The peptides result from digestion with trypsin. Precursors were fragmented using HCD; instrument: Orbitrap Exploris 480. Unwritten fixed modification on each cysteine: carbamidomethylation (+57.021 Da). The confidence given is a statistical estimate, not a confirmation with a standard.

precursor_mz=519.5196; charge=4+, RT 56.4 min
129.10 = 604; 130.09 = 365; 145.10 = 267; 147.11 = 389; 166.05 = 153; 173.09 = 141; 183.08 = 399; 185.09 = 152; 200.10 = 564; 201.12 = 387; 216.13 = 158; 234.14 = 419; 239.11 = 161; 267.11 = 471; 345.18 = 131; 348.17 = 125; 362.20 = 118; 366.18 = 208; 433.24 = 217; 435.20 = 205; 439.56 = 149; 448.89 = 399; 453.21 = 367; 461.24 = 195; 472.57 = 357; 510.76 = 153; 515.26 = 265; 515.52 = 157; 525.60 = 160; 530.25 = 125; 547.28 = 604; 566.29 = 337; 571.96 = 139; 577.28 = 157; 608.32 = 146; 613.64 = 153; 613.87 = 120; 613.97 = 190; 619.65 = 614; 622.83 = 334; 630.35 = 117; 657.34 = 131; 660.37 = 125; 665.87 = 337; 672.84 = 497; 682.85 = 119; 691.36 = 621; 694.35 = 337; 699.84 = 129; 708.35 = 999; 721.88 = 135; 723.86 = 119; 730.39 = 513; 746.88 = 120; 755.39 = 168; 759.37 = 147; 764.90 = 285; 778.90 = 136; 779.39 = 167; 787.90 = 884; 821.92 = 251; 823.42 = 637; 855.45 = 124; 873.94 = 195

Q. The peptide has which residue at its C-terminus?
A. The residue is lysine (K).

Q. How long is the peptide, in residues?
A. Peptide length = 18 residues.

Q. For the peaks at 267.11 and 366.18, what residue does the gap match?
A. With a residue mass of 99.07, valine (V) matches the gap of 99.07.

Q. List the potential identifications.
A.
* HEVSLQHLRDEALNAQSK 0.99

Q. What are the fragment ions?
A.
* 129.10 = y1-H2O
* 130.09 = y1-NH3
* 147.11 = y1
* 173.09 = y3-NH3++
* 200.10 = int(AQ)
* 201.12 = int(SL)
* 216.13 = y2-H2O
* 234.14 = y2
* 239.11 = a2
* 267.11 = b2
* 345.18 = y3-NH3
* 348.17 = b3-H2O
* 362.20 = y3
* 366.18 = b3
* 433.24 = y4
* 435.20 = b4-H2O
* 448.89 = b11+++
* 453.21 = b4
* 461.24 = y12+++
* 472.57 = b12+++
* 515.26 = parent-NH3++++
* 515.52 = parent-NH3++++ isotope
* 530.25 = y5-NH3
* 547.28 = y5
* 566.29 = b5
* 571.96 = b15+++
* 608.32 = b10++
* 622.83 = y11++
* 660.37 = y6
* 672.84 = b11++
* 682.85 = y12-NH3++
* 691.36 = y12++
* 694.35 = b6
* 699.84 = b12-NH3++
* 708.35 = b12++
* 746.88 = y13-NH3++
* 755.39 = y13++
* 764.90 = b13++
* 821.92 = b14++
* 855.45 = y15++

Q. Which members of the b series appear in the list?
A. b2, b3, b4, b5, b6, b10, b11, b12, b13, b14 and b15.

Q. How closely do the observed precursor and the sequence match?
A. The theoretical value, m/z 519.5212, yields a relative error of -3.0 ppm.

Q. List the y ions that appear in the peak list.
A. y1, y2, y3, y4, y5, y6, y11, y12, y13 and y15.